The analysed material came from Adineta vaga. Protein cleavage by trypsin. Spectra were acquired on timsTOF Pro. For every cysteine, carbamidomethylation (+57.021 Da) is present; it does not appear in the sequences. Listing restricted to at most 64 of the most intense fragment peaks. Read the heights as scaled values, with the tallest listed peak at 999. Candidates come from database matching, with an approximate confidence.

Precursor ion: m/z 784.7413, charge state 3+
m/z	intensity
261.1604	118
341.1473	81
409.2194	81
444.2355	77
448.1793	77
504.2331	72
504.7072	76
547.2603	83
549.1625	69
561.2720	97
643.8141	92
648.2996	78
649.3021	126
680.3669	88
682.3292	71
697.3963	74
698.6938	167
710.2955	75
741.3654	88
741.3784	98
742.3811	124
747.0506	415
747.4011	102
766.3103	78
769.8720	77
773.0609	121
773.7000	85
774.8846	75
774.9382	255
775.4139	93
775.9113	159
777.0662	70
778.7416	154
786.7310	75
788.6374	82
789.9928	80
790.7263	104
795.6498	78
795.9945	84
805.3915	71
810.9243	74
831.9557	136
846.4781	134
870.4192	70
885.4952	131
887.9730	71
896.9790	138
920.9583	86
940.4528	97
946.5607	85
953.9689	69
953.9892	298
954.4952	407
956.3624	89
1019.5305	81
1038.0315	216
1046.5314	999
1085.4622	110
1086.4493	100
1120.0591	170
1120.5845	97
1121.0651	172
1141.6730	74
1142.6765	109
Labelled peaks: y7 at 846.4781, y10 at 1141.6730, y14++ at 774.9382, y15++ at 831.9557, y17++ at 953.9892, y19++ at 1046.5314, y20++ at 1120.0591, y20+++ at 747.0506, b2 at 261.1604, b5 at 561.2720, y16-NH3++ at 887.9730, y19-NH3++ at 1038.0315, parent-H2O+++ at 778.7416, int FGQD at 448.1793, y17++ isotope at 954.4952
Match: IFGQDENGVNHPVVSFVQPLR
How sure: probable
Other candidates: none in contention
PTMs: none
Calculated monoisotopic mass: 2351.2022 Da
Error: -0.1 ppm
Backbone bonds with an ion: 8 of 20
Residues the ladder does not order: G3-Q4, G8-H11, P12-V14, S15-R21